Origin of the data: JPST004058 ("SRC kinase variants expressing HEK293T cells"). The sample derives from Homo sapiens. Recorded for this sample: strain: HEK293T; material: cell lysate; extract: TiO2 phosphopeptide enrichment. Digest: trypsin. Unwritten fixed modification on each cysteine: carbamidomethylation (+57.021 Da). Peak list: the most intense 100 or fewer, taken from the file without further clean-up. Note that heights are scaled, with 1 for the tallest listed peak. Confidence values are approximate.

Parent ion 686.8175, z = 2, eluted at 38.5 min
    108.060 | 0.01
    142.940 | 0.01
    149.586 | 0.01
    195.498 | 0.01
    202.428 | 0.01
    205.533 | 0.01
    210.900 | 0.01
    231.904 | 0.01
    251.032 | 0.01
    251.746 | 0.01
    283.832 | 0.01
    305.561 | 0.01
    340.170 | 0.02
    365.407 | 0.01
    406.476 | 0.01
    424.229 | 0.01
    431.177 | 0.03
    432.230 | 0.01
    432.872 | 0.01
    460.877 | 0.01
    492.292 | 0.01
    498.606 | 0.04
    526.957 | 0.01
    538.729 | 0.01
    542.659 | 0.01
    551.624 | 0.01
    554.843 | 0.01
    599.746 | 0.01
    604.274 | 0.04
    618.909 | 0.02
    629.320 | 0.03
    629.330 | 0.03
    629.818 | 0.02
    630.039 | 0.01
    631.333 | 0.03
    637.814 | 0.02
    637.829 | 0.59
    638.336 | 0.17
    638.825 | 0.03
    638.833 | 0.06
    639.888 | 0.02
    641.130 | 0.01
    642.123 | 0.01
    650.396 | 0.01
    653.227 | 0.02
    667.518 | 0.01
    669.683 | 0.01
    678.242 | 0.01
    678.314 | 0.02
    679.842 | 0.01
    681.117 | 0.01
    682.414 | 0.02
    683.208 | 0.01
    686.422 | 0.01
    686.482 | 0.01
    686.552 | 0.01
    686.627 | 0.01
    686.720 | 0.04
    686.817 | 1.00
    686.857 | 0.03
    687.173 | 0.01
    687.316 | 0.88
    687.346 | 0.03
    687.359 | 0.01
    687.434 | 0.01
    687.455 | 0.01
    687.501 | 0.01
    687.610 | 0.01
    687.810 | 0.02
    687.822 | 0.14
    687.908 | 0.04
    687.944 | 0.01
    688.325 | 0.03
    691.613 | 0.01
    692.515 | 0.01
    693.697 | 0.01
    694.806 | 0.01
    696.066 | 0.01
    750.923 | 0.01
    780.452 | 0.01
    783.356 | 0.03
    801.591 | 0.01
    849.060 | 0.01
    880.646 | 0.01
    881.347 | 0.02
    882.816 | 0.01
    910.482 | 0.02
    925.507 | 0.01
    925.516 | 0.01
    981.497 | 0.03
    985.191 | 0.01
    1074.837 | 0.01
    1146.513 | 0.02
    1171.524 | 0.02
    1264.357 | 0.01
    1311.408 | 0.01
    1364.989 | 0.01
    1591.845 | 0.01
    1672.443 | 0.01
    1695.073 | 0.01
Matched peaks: y(4) = 492.29; precursor-H3PO4++ = 637.83; precursor-H3PO4++ isotope = 638.34; precursor-H3PO4++ 2nd isotope = 638.83; b(5) = 653.23; precursor-NH3++ = 678.31; precursor++ = 686.82; precursor++ isotope = 687.32; b(7)-H3PO4 = 783.36; b(7) = 881.35
What it could be:
1) RAS(+79.97)EELDGLFR (0.60)